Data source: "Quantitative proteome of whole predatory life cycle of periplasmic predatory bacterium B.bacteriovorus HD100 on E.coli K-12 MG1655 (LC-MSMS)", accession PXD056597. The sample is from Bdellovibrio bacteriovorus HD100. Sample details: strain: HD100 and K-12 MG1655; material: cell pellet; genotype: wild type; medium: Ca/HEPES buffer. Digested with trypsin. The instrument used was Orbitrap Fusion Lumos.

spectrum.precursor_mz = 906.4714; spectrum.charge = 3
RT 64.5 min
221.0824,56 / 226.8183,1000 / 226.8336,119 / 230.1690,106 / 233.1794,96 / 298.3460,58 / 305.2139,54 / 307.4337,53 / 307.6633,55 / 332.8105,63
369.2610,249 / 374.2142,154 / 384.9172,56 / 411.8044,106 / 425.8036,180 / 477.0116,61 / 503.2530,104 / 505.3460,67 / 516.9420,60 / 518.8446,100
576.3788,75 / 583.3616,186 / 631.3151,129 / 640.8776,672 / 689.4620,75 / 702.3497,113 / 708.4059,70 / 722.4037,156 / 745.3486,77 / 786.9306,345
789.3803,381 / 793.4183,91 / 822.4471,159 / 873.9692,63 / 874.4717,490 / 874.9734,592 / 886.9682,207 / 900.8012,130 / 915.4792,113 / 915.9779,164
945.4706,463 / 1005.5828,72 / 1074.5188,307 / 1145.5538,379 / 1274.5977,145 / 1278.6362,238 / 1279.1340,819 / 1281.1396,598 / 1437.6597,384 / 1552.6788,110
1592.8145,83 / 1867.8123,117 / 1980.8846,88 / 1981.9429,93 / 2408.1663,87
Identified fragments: 305.2139 is cleaved tag | 369.2610 is b1++ | 374.2142 is y3 | 425.8036 is b2++ | 503.2530 is y4 | 518.8446 is b3++ | 583.3616 is b4++ | 631.3151 is y5 | 640.8776 is b5++ | 702.3497 is y6 | 722.4037 is b6++ | 786.9306 is b7++ | 789.3803 is y7 | 822.4471 is b8++ | 886.9682 is b9++ | 900.8012 is precursor-NH3+++ | 915.4792 is b10++ | 915.9779 is b10++ iso1 | 945.4706 is y9 | 1074.5188 is y10 | 1145.5538 is y11 | 1274.5977 is y12 | 1437.6597 is y13 | 1552.6788 is y14 | 1867.8123 is y16 | 1980.8846 is y17
Best hit: (tmtpro)-K(tmtpro)IWEDYEAEGVSAQEQAR - 99%
Elemental formula: C107[13C]14H187N27[15N]4O39 | Monoisotopic mass: 2716.3954 Da | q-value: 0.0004 | Protein match: 2-oxoisovalerate dehydrogenase subunit alpha (Bd0972, Q6MP90) | Protein positions: 333-350 | Protein's organism: Bdellovibrio bacteriovorus | Neutral mass: 2716.392 Da | Order taken from the database: Q16-R18